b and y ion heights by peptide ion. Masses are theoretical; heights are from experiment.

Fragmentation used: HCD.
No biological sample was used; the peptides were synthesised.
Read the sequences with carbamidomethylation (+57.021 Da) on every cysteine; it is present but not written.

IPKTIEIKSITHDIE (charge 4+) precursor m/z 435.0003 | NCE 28
mz:541.970 h:1.000 annotation:y14+++
mz:492.952 h:0.792 annotation:b13+++
mz:148.060 h:0.267 annotation:y1+
mz:699.877 h:0.191 annotation:y12++
mz:738.925 h:0.155 annotation:b13++
mz:763.925 h:0.100 annotation:y13++
mz:814.394 h:0.088 annotation:y7+
mz:528.290 h:0.086 annotation:y9++
mz:261.145 h:0.060 annotation:y2+
mz:530.647 h:0.057 annotation:b14+++
mz:614.278 h:0.047 annotation:y5+
mz:454.610 h:0.039 annotation:b12+++
mz:592.812 h:0.035 annotation:y10++
mz:211.144 h:0.034 annotation:b2+
mz:440.287 h:0.033 annotation:b4+
mz:471.748 h:0.030 annotation:y8++
mz:795.467 h:0.029 annotation:b14++
mz:513.230 h:0.026 annotation:y4+
mz:649.354 h:0.026 annotation:y11++
mz:942.489 h:0.025 annotation:y8+
mz:505.816 h:0.024 annotation:b9++
mz:509.619 h:0.023 annotation:y13+++
mz:727.362 h:0.021 annotation:y6+
mz:341.710 h:0.012 annotation:b6++

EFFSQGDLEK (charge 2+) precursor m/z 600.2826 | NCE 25
mz:776.378 h:1.000 annotation:y7+
mz:561.288 h:0.799 annotation:y5+
mz:923.447 h:0.709 annotation:y8+
mz:277.118 h:0.377 annotation:b2+
mz:462.227 h:0.373 annotation:y8++
mz:689.346 h:0.348 annotation:y6+
mz:147.113 h:0.109 annotation:y1+
mz:388.693 h:0.086 annotation:y7++
mz:276.155 h:0.082 annotation:y2+
mz:389.239 h:0.079 annotation:y3+
mz:424.187 h:0.054 annotation:b3+
mz:504.266 h:0.051 annotation:y4+
mz:535.761 h:0.050 annotation:y9++
mz:345.177 h:0.022 annotation:y6++
mz:1070.515 h:0.014 annotation:y9+
mz:511.219 h:0.014 annotation:b4+
mz:639.277 h:0.012 annotation:b5+
mz:1053.452 h:0.008 annotation:b9+
mz:811.326 h:0.006 annotation:b7+

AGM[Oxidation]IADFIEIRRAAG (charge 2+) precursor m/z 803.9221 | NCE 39
mz:516.801 h:1.000 annotation:y9++
mz:276.101 h:0.185 annotation:b3+
mz:643.400 h:0.098 annotation:y6+
mz:374.215 h:0.097 annotation:y4+
mz:666.375 h:0.083 annotation:y12++
mz:1032.595 h:0.064 annotation:y9+
mz:1147.622 h:0.061 annotation:y10+
mz:574.315 h:0.054 annotation:y10++
mz:1218.659 h:0.053 annotation:y11+
mz:609.833 h:0.041 annotation:y11++
mz:885.526 h:0.034 annotation:y8+
mz:129.066 h:0.031 annotation:b2+
mz:530.316 h:0.027 annotation:y5+
mz:443.267 h:0.026 annotation:y8++
mz:147.076 h:0.025 annotation:y2+

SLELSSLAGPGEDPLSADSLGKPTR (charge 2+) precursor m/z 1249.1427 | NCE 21
mz:1241.685 h:1.000 annotation:y12+
mz:1256.600 h:0.481 annotation:b13+
mz:1696.850 h:0.333 annotation:y17+
mz:373.219 h:0.248 annotation:y3+
mz:758.452 h:0.209 annotation:y7+
mz:1639.829 h:0.159 annotation:y16+
mz:801.435 h:0.153 annotation:b8+
mz:858.457 h:0.141 annotation:b9+
mz:1767.887 h:0.125 annotation:y18+
mz:1739.833 h:0.092 annotation:b18+
mz:1141.573 h:0.084 annotation:b12+
mz:1466.737 h:0.081 annotation:b15+
mz:848.929 h:0.073 annotation:y17++
mz:175.119 h:0.072 annotation:y1+
mz:820.418 h:0.072 annotation:y16++
mz:558.336 h:0.071 annotation:y5+
mz:1356.712 h:0.066 annotation:y13+
mz:1084.563 h:0.062 annotation:y22++
mz:730.398 h:0.059 annotation:b7+

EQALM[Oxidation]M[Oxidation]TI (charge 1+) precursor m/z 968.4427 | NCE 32
mz:329.146 h:1.000 annotation:b3+
mz:527.220 h:0.859 annotation:y4+
mz:258.108 h:0.547 annotation:b2+
mz:380.185 h:0.534 annotation:y3+
mz:442.230 h:0.459 annotation:b4+
mz:640.304 h:0.216 annotation:y5+
mz:589.265 h:0.188 annotation:b5+

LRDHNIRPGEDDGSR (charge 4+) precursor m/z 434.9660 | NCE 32
mz:319.172 h:1.000 annotation:y3+
mz:435.222 h:0.533 annotation:b11+++
mz:608.289 h:0.505 annotation:y11++
mz:434.199 h:0.411 annotation:y4+
mz:551.268 h:0.400 annotation:y10++
mz:318.664 h:0.374 annotation:b5++
mz:261.643 h:0.366 annotation:b4++
mz:522.278 h:0.332 annotation:b4+
mz:385.219 h:0.240 annotation:b3+
mz:494.726 h:0.209 annotation:y9++
mz:262.151 h:0.196 annotation:y2+
mz:549.226 h:0.181 annotation:y5+
mz:175.119 h:0.168 annotation:y1+
mz:594.815 h:0.157 annotation:b10++
mz:652.329 h:0.141 annotation:b11++
mz:453.257 h:0.109 annotation:b7++
mz:832.343 h:0.101 annotation:y8+
mz:530.294 h:0.096 annotation:b9++
mz:396.879 h:0.088 annotation:b10+++
mz:416.675 h:0.078 annotation:y8++
mz:270.192 h:0.072 annotation:b2+
mz:451.548 h:0.067 annotation:y12+++
mz:473.564 h:0.067 annotation:b12+++
mz:541.924 h:0.062 annotation:y14+++
mz:636.321 h:0.054 annotation:b5+
mz:302.507 h:0.043 annotation:b7+++
mz:709.842 h:0.035 annotation:b12++
mz:375.206 h:0.029 annotation:b6++
mz:735.290 h:0.028 annotation:y7+
mz:353.865 h:0.025 annotation:b9+++
mz:217.603 h:0.023 annotation:y4++
mz:738.353 h:0.021 annotation:b13++
mz:489.891 h:0.017 annotation:y13+++
mz:275.117 h:0.016 annotation:y5++
mz:160.090 h:0.014 annotation:y3++
mz:678.269 h:0.013 annotation:y6+
mz:676.819 h:0.010 annotation:y12++
mz:492.571 h:0.010 annotation:b13+++
mz:334.858 h:0.007 annotation:b8+++
mz:501.783 h:0.005 annotation:b8++
mz:131.579 h:0.004 annotation:y2++
mz:734.332 h:0.004 annotation:y13++
mz:193.113 h:0.003 annotation:b3++

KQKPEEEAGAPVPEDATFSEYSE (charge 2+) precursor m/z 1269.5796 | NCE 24
mz:1264.653 h:1.000 annotation:b12+
mz:1068.532 h:0.894 annotation:b10+
mz:1152.537 h:0.863 annotation:b21++
mz:1274.506 h:0.847 annotation:y11+
mz:1071.005 h:0.651 annotation:b20++
mz:1196.053 h:0.447 annotation:b22++
mz:962.968 h:0.371 annotation:b18++
mz:940.473 h:0.257 annotation:b8+
mz:1006.484 h:0.235 annotation:b19++
mz:385.256 h:0.227 annotation:b3+
mz:933.384 h:0.211 annotation:y8+
mz:997.495 h:0.184 annotation:b9+
mz:869.436 h:0.158 annotation:b7+
mz:1470.627 h:0.148 annotation:y13+
mz:761.299 h:0.103 annotation:y6+
mz:862.346 h:0.097 annotation:y7+
mz:1205.532 h:0.089 annotation:y22++
mz:889.434 h:0.088 annotation:b17++
mz:614.230 h:0.088 annotation:y5+
mz:740.394 h:0.083 annotation:b6+
mz:257.161 h:0.072 annotation:b2+
mz:398.156 h:0.068 annotation:y3+
mz:611.351 h:0.063 annotation:b5+
mz:527.198 h:0.054 annotation:y4+
mz:1048.411 h:0.040 annotation:y9+
mz:1141.503 h:0.037 annotation:y21++
mz:235.092 h:0.030 annotation:y2+
mz:803.391 h:0.024 annotation:b15++
mz:1490.749 h:0.021 annotation:b14+
mz:1165.585 h:0.018 annotation:b11+
mz:838.910 h:0.013 annotation:b16++

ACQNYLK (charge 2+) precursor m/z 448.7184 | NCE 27
mz:665.362 h:1.000 annotation:y5+
mz:413.200 h:0.703 annotation:y6++
mz:232.075 h:0.441 annotation:b2+
mz:147.113 h:0.403 annotation:y1+
mz:537.303 h:0.266 annotation:y4+
mz:825.392 h:0.232 annotation:y6+
mz:260.197 h:0.160 annotation:y2+
mz:423.260 h:0.111 annotation:y3+
mz:637.240 h:0.073 annotation:b5+
mz:474.177 h:0.039 annotation:b4+
mz:360.134 h:0.017 annotation:b3+